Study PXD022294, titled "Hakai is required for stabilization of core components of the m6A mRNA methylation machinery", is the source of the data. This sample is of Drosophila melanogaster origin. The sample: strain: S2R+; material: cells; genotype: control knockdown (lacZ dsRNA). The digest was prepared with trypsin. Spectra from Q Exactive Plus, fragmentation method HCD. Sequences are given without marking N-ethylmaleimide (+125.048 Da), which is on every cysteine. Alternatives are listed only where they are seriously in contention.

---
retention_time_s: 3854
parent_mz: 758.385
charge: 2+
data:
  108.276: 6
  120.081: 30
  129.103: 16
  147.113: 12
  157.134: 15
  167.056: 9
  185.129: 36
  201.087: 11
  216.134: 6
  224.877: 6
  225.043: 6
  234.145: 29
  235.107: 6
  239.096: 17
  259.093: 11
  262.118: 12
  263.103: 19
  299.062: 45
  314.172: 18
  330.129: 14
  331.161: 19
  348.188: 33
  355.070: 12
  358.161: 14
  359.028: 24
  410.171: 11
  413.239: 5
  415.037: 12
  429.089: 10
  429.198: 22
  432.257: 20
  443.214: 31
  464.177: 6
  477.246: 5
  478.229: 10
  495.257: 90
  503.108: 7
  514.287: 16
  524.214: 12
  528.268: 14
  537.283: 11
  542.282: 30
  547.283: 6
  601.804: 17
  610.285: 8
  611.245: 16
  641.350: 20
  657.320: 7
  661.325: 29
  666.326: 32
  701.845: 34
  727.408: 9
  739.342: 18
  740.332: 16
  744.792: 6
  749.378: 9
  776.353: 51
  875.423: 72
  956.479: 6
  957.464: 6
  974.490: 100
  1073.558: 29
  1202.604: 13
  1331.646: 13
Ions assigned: 147.11 y1; 432.26 y3; 547.28 y4; 661.33 y5; 776.35 y6; 875.42 y7; 974.49 y8; 1073.56 y9; 537.28 y9^2; 1202.60 y10; 601.80 y10^2; 1331.65 y11; 666.33 y11^2; 701.85 y12^2; 185.13 b2; 314.17 b3; 443.21 b4; 542.28 b5; 641.35 b6; 129.10 y1-18; 956.48 y8-18; 957.46 y8-17; 657.32 y11-18^2; 157.13 a2; 514.29 a5; 749.38 precursor-18^2; 201.09 internal-AE; 259.09 internal-EE; 330.13 internal-AEE; 358.16 internal-EEV; 413.24 internal-VVVD; 429.20 internal-AEEV
Peptide call: IAEEVVVDNDREK
Confidence: secure, 99%
Modifications: none; Molecular formula: C63H106N18O25; Calculated monoisotopic mass: 1514.7577 Da; Share of listed intensity explained: 58%; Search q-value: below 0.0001; Measured neutral mass: 1514.755 Da